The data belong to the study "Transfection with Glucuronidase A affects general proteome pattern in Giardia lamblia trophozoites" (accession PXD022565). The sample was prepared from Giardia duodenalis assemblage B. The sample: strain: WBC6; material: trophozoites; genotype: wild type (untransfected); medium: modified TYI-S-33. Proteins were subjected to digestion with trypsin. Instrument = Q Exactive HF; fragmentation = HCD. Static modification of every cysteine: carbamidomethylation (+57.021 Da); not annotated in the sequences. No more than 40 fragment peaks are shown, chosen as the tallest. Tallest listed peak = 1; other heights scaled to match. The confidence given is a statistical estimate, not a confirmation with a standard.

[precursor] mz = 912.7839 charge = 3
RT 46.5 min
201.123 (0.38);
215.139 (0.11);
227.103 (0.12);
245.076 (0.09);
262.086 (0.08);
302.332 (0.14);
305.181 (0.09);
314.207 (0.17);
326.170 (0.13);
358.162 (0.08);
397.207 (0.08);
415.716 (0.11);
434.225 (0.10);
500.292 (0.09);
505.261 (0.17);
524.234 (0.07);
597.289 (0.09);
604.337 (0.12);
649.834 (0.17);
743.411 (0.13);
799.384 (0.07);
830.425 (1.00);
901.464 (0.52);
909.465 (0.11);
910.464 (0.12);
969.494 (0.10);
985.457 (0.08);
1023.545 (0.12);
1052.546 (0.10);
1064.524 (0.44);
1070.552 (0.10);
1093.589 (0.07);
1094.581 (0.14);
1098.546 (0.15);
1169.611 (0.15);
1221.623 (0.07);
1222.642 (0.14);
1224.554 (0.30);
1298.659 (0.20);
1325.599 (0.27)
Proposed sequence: TVLWKDPETVELTCYAPEVAEASK, 0.99
Formula: C122H190N28O41S; Error: -2.4 ppm; Cleavages seen: 17 of 23; Order not fixed by the main ion series: T1-V2, K5-D6, P7-E8, P17-E18, A22-K24
Peak annotations:
830.425  y8
901.464  y9
1064.524  y10
201.123  b2
1224.554  y11
1325.599  y12
1298.659  b11
314.207  b3
649.834  b11²⁺
505.261  y5
1169.611  b10
326.170  internal PEV
743.411  b6
604.337  y6
227.103  internal PE
215.139  internal LT
415.716  y8²⁺
434.225  y4
1070.552  b9
969.494  b8
1052.546  b9-H2O
305.181  y3
500.292  b4
597.289  internal PEVAEA
397.207  internal APEV
262.086  internal TC